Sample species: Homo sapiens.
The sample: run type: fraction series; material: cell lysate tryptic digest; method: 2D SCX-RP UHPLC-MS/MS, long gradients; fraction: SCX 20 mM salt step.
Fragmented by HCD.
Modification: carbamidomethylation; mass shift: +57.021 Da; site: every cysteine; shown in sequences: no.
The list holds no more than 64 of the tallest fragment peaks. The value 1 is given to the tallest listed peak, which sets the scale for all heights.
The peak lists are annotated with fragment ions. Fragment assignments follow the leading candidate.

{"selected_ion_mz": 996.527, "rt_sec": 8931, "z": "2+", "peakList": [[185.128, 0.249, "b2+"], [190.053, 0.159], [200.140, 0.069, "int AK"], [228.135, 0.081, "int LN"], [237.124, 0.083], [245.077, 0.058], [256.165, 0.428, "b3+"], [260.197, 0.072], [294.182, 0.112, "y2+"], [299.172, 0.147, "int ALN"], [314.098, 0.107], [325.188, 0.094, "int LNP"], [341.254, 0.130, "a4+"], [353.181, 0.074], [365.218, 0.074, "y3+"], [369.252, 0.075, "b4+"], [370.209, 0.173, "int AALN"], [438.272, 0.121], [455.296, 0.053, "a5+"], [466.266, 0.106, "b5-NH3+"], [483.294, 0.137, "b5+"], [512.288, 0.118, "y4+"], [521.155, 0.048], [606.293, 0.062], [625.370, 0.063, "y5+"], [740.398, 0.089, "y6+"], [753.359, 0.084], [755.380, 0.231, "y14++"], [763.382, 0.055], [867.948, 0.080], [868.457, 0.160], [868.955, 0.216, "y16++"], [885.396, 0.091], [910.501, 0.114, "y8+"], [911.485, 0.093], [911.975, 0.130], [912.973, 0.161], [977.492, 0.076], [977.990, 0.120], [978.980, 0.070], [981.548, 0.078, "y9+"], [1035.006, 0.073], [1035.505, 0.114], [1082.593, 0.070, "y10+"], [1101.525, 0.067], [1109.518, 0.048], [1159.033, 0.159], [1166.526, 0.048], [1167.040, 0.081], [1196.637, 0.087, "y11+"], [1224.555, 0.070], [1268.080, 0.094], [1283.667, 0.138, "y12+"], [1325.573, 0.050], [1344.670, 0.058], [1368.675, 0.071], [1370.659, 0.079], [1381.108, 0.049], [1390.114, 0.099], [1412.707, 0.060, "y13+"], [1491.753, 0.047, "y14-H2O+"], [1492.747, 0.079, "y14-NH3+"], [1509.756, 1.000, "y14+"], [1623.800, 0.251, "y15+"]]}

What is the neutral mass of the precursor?
1991.039 Da, obtained as 2 × (m/z − 1.00728).

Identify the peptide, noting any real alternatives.
LAALNPESNTAGLDIFAKF, 99%